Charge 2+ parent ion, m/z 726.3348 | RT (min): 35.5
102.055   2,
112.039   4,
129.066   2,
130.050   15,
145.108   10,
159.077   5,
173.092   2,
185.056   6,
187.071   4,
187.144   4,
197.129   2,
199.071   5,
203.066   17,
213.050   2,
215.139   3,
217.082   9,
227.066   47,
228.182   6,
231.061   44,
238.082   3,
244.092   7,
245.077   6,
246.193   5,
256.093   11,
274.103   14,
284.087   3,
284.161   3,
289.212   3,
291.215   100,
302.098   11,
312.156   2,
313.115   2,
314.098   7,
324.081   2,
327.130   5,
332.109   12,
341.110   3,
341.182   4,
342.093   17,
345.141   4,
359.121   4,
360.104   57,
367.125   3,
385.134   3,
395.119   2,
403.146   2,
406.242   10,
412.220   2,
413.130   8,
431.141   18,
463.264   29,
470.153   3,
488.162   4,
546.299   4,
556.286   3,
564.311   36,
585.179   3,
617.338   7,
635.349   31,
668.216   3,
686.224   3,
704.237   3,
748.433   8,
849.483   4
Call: [Acetyl]-SDDAGDTLATGDK[iTRAQ4plex], probability 0.99
Modified residues: acetylation on the N-terminus and an iTRAQ 4-plex tag on K13 | Theoretical neutral mass: 1450.6545 Da | Explained intensity: 88% | Bond coverage: 12 of 12 | From protein: Protein NOXP20 (FAM114A1, Q8IWE2) | Protein positions: 2-14 | Observed mass: 1450.655 Da
Explained peaks:
102.055   2 <a1>,
112.039   4 <?>,
129.066   2 <int(AG)>,
130.050   15 <b1>,
145.108   10 <intact tag>,
159.077   5 <int(TG)>,
173.092   2 <int(AT)>,
185.056   6 <?>,
187.071   4 <int(DA)>,
187.144   4 <int(TL-28)>,
197.129   2 <int(TL-18)>,
199.071   5 <?>,
203.066   17 <int(DD-28)>,
213.050   2 <?>,
215.139   3 <int(TL)>,
217.082   9 <a2>,
227.066   47 <b2-18>,
228.182   6 <?>,
231.061   44 <int(DD)>,
238.082   3 <?>,
244.092   7 <int(DAG)>,
245.077   6 <b2>,
246.193   5 <?>,
256.093   11 <int(GDT-18)>,
274.103   14 <int(GDT)>,
284.087   3 <?>,
284.161   3 <?>,
289.212   3 <?>,
291.215   100 <y1>,
302.098   11 <int(DDA)>,
312.156   2 <?>,
313.115   2 <?>,
314.098   7 <?>,
324.081   2 <?>,
327.130   5 <?>,
332.109   12 <a3>,
341.110   3 <?>,
341.182   4 <?>,
342.093   17 <b3-18>,
345.141   4 <int(AGDT)>,
359.121   4 <int(DDAG)>,
360.104   57 <b3>,
367.125   3 <?>,
385.134   3 <?>,
395.119   2 <?>,
403.146   2 <a4>,
406.242   10 <y2>,
412.220   2 <?>,
413.130   8 <b4-18>,
431.141   18 <b4>,
463.264   29 <y3>,
470.153   3 <b5-18>,
488.162   4 <b5>,
546.299   4 <y4-18>,
556.286   3 <?>,
564.311   36 <y4>,
585.179   3 <b6-18>,
617.338   7 <y5-18>,
635.349   31 <y5>,
668.216   3 <?>,
686.224   3 <b7-18>,
704.237   3 <b7>,
748.433   8 <y6>,
849.483   4 <y7>

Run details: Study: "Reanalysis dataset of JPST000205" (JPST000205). The sample comes from Homo sapiens. The sample: strain: HCT116; material: cells; health: colorectal cancer; itraq mix: metastatic clone (116, 117) vs non-metastatic parent clone (114, 115). Proteolysis was carried out with trypsin. Tandem mass spectra were obtained on LTQ Orbitrap Velos.